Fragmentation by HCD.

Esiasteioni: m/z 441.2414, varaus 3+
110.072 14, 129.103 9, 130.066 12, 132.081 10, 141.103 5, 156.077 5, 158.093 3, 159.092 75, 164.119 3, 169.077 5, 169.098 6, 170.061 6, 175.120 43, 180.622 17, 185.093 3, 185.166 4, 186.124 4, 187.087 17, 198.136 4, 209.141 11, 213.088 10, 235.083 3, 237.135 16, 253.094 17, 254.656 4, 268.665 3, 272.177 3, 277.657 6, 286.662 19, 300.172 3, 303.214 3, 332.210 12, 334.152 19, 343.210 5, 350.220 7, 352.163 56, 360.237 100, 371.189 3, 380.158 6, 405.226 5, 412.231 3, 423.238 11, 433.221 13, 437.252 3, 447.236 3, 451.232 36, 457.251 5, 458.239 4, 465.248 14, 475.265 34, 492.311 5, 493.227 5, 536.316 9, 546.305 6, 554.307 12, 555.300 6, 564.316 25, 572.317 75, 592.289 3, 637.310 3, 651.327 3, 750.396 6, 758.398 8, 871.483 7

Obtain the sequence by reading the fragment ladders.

From precursor m/z 441.2414 and charge 3+, the neutral mass comes to 1320.702 Da.

The y-ion series, read from the C-terminus, with a start of 19.018 (water plus a proton):
y1 175.120: +156.102 = R
y2 303.214: +128.094 = K
y3 360.237: +57.023 = G
y4 475.265: +115.028 = D
y5 572.317: +97.052 = P
y6 758.398: +186.081 = W
y7 871.483: +113.085 = L/I
Gap from the last y ion to MH+: 450.23 = a stretch of undetermined residues

Series: b; read from: N-terminus; start: a proton (1.007):
b(n) 352.163: +351.156 = a stretch of undetermined residues
b(n) 451.232: +99.069 = V
b(n) 564.316: +113.084 = L/I
b(n) 750.396: +186.080 = W

Together the steps give {351.156}VLWPDGKR, with each open stretch written as its mass. L is written for L/I.

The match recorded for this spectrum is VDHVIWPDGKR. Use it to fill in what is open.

351.156: VDH, 351.154 by calculation
Its calculated mass is 1320.694 Da, and the precursor gives 1320.702.

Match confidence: very strong, 99%
Peak annotations:
| m/z | ion |
|---|---|
| 110.07 | Imm-H |
| 158.09 | y1-NH3 |
| 159.09 | Imm-W |
| 175.12 | y1 |
| 180.62 | y3++ |
| 185.09 | PD-CO internal |
| 186.12 | GK internal |
| 209.14 | HV-CO internal |
| 213.09 | PD internal |
| 237.14 | HV internal |
| 253.09 | DH internal |
| 272.18 | IW-CO internal |
| 277.66 | y5-H2O++ |
| 286.66 | y5++ |
| 300.17 | IW internal |
| 303.21 | y2 |
| 334.15 | b3-H2O |
| 343.21 | y3-NH3 |
| 350.22 | HVI internal |
| 352.16 | b3 |
| 360.24 | y3 |
| 371.19 | y6-NH3++ |
| 423.24 | a4 |
| 433.22 | b4-H2O |
| 451.23 | b4 |
| 457.25 | y4-H2O |
| 458.24 | y4-NH3 |
| 465.25 | DHVI internal |
| 475.27 | y4 |
| 546.31 | b5-H2O |
| 554.31 | y9++ |
| 564.32 | b5 |
| 572.32 | y5 |
| 750.40 | b6 |
| 758.40 | y6 |
| 871.48 | y7 |